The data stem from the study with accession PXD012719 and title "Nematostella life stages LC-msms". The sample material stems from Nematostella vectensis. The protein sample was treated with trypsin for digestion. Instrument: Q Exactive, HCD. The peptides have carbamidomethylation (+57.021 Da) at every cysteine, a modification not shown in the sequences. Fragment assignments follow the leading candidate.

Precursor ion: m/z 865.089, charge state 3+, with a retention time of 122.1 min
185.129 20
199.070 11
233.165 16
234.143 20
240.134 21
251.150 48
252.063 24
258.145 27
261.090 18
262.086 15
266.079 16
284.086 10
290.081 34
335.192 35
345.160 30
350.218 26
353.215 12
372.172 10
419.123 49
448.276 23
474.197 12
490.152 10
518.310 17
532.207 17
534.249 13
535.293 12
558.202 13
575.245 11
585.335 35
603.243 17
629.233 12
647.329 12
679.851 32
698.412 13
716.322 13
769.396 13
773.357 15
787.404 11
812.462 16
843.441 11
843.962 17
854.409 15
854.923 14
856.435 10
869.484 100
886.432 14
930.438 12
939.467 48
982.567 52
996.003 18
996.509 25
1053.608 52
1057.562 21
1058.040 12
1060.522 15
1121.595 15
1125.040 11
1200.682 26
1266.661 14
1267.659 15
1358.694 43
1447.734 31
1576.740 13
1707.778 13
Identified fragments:
869.484: y8
982.567: y9
1053.608: y10
419.123: internal CEE
939.467: y17(2+)
251.150: internal LH
585.335: y5
335.192: y3
290.081: internal CE
1447.734: y13
345.160: b3
1200.682: y11
996.509: y18(2+) isotope
448.276: y4
234.143: y2
185.129: b2
996.003: y18(2+)
261.090: internal ME
532.207: internal CEEL
603.243: b5
518.310: y10-H2O(2+)
812.462: y7
262.086: internal CE-CO
1060.522: y19(2+)
854.409: y15(2+)
773.357: b7
886.432: b8
698.412: y6
716.322: b6
474.197: b4
575.245: a5
1125.040: y20(2+)
Best hit: LACEELGLMESCFALGNLHLTSK (0.99)
PTMs: only the fixed ones
Share of listed intensity explained: 63%
Cleavages seen: 18 of 22
Protein's organism: Nematostella vectensis
Measured neutral mass: 2592.245 Da
Order not shown by the fragments: L1-A2, M9-E10, S11-C12, S22-K23